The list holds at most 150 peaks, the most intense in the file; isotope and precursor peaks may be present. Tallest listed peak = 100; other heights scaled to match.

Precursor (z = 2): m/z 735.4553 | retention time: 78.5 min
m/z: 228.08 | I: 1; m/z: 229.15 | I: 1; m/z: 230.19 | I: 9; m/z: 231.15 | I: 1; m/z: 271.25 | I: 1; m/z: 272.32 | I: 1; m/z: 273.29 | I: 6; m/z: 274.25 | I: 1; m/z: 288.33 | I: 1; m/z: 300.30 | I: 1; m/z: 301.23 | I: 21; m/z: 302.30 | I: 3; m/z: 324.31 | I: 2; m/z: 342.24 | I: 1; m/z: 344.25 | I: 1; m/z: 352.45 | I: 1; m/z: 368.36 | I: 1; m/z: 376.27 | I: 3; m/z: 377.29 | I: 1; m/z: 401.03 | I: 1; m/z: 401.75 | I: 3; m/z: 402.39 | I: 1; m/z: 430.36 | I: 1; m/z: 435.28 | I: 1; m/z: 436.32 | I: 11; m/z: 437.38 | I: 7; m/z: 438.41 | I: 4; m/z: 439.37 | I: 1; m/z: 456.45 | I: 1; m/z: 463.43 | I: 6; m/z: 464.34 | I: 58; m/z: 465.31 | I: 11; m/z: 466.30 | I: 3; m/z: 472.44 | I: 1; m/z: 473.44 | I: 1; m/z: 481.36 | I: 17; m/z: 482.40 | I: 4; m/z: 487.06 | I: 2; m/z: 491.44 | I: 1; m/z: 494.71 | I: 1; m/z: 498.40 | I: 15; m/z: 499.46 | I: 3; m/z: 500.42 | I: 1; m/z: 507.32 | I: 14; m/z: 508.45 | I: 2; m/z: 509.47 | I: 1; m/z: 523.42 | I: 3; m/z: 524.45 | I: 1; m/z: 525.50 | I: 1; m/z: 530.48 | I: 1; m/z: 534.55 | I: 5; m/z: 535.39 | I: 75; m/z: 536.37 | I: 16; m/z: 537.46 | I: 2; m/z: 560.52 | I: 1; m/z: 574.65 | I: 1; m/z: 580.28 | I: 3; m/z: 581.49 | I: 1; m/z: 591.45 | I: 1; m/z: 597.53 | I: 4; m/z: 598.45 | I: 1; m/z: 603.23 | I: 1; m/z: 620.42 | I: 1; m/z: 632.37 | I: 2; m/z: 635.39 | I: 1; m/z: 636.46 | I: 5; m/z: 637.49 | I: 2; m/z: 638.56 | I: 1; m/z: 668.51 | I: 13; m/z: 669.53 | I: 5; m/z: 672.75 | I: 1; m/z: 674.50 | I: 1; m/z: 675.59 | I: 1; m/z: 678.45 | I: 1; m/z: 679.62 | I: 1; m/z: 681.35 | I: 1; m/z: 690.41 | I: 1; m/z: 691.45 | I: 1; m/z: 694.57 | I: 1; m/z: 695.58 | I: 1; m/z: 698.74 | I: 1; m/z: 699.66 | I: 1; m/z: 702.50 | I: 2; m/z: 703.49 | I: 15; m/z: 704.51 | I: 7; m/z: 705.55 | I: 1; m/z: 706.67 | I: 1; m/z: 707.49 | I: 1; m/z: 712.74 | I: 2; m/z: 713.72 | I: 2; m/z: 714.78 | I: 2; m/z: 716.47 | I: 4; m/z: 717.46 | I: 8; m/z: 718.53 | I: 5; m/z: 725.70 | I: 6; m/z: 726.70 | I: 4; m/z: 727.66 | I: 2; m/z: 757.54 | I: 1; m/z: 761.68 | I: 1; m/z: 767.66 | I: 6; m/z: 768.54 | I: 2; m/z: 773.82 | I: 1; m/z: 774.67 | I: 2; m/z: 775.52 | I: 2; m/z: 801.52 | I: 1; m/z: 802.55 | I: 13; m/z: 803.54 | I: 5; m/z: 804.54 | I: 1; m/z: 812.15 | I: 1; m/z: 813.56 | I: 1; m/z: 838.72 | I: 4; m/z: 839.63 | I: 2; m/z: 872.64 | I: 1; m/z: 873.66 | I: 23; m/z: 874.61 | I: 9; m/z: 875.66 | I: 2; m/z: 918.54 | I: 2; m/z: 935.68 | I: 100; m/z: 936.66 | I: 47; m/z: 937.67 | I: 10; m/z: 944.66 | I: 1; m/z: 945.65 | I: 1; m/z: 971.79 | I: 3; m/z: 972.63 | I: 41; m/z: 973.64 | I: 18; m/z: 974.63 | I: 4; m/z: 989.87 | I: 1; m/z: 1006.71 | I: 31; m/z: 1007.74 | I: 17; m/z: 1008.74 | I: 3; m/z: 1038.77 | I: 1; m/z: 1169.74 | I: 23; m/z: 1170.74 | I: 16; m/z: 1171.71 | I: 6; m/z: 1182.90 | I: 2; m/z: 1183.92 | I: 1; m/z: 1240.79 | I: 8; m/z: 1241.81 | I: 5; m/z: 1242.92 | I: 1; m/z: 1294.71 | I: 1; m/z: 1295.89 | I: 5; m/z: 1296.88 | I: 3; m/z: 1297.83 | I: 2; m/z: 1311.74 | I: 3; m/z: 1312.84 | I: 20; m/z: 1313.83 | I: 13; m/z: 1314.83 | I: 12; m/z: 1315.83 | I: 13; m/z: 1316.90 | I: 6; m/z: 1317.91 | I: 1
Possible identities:
1) (+229.16)-AYAPAVAVPLLR (prob. 0.99)
PTMs: a TMT 6/10/11-plex tag on the N-terminus | Chemical formula: C67[13C]4H117N16[15N]O16 | Monoisotopic mass: 1468.8969 Da | Precursor mass error: -0.6 ppm | Cleavages seen: 10 of 11 | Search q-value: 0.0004 | Neutral mass: 1468.896 Da | Order taken from the database: P9-L10
Ions assigned:
a1+ 273.29
b1+ 301.23
a2+ 436.32
b2+ 464.34
b2+ M+1 465.31
y4-NH3+ 481.36
y4-NH3+ M+1 482.40
y4+ 498.40
y4+ M+1 499.46
a3+ 507.32
b3+ 535.39
b3+ M+1 536.37
y5+ 597.53
y5+ M+1 598.45
b4+ 632.37
y6+ 668.51
y6+ M+1 669.53
b5+ 703.49
b5+ M+1 704.51
y7+ 767.66
y7+ M+1 768.54
b6+ 802.55
b6+ M+1 803.54
y8+ 838.72
y8+ M+1 839.63
b7+ 873.66
b7+ M+1 874.61
y9+ 935.68
y9+ M+1 936.66
b8+ 972.63
b8+ M+1 973.64
y10+ 1006.71
y10+ M+1 1007.74
y11+ 1169.74
y11+ M+1 1170.74
b10+ 1182.90
b10+ M+1 1183.92
b11+ 1295.89
b11+ M+1 1296.88

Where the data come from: This one is from Synechococcus elongatus PCC 7942 = FACHB-805. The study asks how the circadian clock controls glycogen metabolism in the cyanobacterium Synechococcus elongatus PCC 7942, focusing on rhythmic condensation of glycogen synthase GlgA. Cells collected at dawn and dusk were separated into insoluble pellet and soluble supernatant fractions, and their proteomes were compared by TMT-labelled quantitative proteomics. Sample conditions: strain: PCC 7942; time: dusk; extract: soluble supernatant fraction. The peptides come from proteins digested with trypsin. For these measurements the instrument was Orbitrap Fusion Lumos and fragmentation was done by CID. MS2 resolution: low (0.5 m/z tolerance).